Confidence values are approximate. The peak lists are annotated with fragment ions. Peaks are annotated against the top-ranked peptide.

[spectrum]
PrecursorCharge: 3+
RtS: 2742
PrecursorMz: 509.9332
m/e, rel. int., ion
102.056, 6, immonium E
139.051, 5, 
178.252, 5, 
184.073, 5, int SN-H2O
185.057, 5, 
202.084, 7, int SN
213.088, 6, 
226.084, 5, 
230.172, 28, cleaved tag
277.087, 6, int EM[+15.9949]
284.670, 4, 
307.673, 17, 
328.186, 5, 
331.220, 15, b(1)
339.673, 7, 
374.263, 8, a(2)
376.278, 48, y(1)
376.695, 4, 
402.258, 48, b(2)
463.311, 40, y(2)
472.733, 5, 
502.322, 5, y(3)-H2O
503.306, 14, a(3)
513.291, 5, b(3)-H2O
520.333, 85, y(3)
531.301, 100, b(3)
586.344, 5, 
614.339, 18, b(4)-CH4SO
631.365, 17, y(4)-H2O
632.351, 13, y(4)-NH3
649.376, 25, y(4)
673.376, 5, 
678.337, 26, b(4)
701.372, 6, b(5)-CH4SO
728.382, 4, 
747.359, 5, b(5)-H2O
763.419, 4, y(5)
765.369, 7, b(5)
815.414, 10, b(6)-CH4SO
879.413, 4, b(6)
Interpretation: [+229.1629]-TAEM[+15.9949]SNEGSK[+229.1629]
Estimated probability: 99%
Also possible: -
Molecular formula: C56[13C]8H108N14[15N]2O24S
Error: +8.2 ppm
Intensity explained: 87%
Backbone bonds with an ion: 9 of 9
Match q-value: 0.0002
Protein: nitrite reductase (cytochrome; ammonia-forming) (Dhaf_4234, B8FUH1)
Position in protein: 48-57
Organism: Desulfitobacterium hafniense
Measured neutral mass: 1526.778 Da
Residues the ladder does not order: none

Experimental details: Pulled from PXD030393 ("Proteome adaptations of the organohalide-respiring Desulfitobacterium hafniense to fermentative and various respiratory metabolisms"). Species sampled: Desulfitobacterium hafniense DCB-2. Sample conditions: strain: DCB-2; material: cells; extract: OFF-Gel peptide fraction; fraction: 01. The peptides result from digestion with trypsin. Which instrument and fragmentation? Orbitrap Fusion Lumos and HCD.